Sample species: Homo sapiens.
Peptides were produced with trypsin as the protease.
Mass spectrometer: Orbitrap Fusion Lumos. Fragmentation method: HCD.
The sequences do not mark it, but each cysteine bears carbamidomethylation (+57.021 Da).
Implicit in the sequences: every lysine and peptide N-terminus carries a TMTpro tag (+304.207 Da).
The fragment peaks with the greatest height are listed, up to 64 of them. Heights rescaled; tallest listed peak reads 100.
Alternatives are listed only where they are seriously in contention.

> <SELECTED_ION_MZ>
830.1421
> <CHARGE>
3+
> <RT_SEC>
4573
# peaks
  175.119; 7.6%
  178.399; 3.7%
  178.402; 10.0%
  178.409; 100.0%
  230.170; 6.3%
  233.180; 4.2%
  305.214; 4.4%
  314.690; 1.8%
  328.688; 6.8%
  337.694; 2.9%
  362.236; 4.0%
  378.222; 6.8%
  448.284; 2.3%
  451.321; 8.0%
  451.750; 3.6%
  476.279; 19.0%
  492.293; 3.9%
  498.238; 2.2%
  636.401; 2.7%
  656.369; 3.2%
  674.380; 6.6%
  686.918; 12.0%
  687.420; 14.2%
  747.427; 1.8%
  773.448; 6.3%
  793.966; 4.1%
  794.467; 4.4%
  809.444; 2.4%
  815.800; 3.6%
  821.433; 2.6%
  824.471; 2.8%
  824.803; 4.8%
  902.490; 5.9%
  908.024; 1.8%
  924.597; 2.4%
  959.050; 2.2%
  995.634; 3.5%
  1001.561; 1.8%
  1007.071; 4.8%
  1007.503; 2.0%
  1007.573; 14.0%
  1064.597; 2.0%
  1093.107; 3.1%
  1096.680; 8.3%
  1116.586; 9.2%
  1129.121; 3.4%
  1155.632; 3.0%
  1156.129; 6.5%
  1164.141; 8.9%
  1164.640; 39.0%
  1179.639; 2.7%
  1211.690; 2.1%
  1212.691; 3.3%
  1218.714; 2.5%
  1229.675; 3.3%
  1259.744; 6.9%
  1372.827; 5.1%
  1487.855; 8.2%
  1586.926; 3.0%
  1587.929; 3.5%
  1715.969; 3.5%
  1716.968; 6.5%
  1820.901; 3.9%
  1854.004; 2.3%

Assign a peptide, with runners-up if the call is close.
- GNPTVEVDLYTAKGLFR (99%)

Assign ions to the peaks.
| m/z | ion |
|---|---|
| 175.119 | y1 |
| 492.293 | y4 |
| 924.597 | y5 |
| 995.634 | y6 |
| 1096.680 | y7 |
| 1259.744 | y8 |
| 1372.827 | y9 |
| 686.918 | y9++ |
| 1487.855 | y10 |
| 1586.926 | y11 |
| 793.966 | y11++ |
| 1715.969 | y12 |
| 908.024 | y13++ |
| 1007.071 | y15++ |
| 362.236 | b1 |
| 476.279 | b2 |
| 674.380 | b4 |
| 773.448 | b5 |
| 902.490 | b6 |
| 1001.561 | b7 |
| 1116.586 | b8 |
| 1229.675 | b9 |
| 656.369 | b4-H2O |
| 448.284 | a2 |
| 824.471 | parent-NH3+++ |
| 305.214 | whole tag |
| 687.420 | y9++ iso1 |
| 794.467 | y11++ iso1 |
| 824.803 | parent-NH3+++ iso1 |
| 1587.929 | y11 iso1 |
| 1716.968 | y12 iso1 |

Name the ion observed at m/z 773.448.
The peak at m/z 773.448 belongs to b5, i.e. the first 5 residues (GNPTV), charge 1+.

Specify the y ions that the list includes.
y1, y4, y5, y6, y7, y8, y9, y10, y11, y12, y13 and y15.

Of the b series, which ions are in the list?
b1, b2, b4, b5, b6, b7, b8 and b9.